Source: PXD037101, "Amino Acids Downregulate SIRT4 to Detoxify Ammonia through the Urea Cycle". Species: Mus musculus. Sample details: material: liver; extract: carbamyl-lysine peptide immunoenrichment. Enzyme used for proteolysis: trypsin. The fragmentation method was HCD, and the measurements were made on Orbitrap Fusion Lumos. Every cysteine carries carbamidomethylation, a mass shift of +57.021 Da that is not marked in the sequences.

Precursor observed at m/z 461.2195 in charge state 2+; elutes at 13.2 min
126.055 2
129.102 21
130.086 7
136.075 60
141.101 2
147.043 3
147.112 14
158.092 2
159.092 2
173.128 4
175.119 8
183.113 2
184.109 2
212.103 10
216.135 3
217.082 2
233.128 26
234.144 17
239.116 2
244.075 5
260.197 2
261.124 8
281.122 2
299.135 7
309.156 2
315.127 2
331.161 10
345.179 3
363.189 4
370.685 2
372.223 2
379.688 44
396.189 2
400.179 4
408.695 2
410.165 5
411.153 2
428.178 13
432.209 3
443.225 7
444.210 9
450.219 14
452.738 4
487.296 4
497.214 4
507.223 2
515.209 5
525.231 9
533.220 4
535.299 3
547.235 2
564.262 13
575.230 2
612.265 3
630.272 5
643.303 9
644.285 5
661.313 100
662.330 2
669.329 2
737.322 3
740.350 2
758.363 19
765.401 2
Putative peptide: YPPNSESK
How sure: 0.99
Mods: none; Molecular formula: C40H60N10O15; Precursor mass error: +0.5 ppm; Share of listed intensity explained: 81%; Backbone bonds with an ion: 7 of 7; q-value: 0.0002; Residues the ladder does not order: none
Peaks accounted for: y6 661.313 | immonium Y 136.075 | y7^2 379.688 | a2 233.128 | y1-H2O 129.102 | y7 758.363 | y2 234.144 | y4 450.219 | y1 147.112 | y5 564.262 | internal PNSE 428.178 | internal PN 212.103 | y6^2 331.161 | y6-H2O 643.303 | internal PPNSE 525.231 | b2 261.124 | y1-NH3 130.086 | internal PNS 299.135 | y6-NH3 644.285 | internal PNSES 515.209 | y3 363.189 | internal PPNSES 612.265 | y3-H2O 345.179 | y2-H2O 216.135 | y4-H2O 432.209 | y5-NH3 547.235 | internal PPNS 396.189 | internal PN-CO 184.109 | y7-H2O 740.350 | internal PPN 309.156 | internal SE 217.082 | y7-H2O^2 370.685 | internal PNS-H2O 281.122